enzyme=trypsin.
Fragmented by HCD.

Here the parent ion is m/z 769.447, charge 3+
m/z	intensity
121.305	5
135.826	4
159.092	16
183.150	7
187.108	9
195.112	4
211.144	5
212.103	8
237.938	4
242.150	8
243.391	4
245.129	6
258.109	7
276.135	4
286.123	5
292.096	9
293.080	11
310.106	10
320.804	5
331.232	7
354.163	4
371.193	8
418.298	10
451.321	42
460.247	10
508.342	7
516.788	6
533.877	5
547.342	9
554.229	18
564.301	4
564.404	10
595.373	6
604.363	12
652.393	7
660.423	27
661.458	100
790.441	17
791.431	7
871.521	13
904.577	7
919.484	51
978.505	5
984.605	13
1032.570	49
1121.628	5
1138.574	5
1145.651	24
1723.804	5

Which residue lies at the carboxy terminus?
Lysine (K)

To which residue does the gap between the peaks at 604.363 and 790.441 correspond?
The distance between the peaks is 186.078, which fits the residue mass of tryptophan (W), 186.079.

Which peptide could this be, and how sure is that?
[+304.2071]-IGEWELIQESGVPLK[+304.2071]
Estimated probability: 99%

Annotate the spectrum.
mz,ion
159.09,immonium W
183.15,internal PL-28
211.14,internal PL
242.15,internal IQ
258.11,internal QE
331.23,y3^2
371.19,internal IQE
418.30,b1
451.32,y1
564.40,y2
604.36,b3
661.46,y3
790.44,b4
904.58,y6
919.48,b5
1032.57,b6
1145.65,b7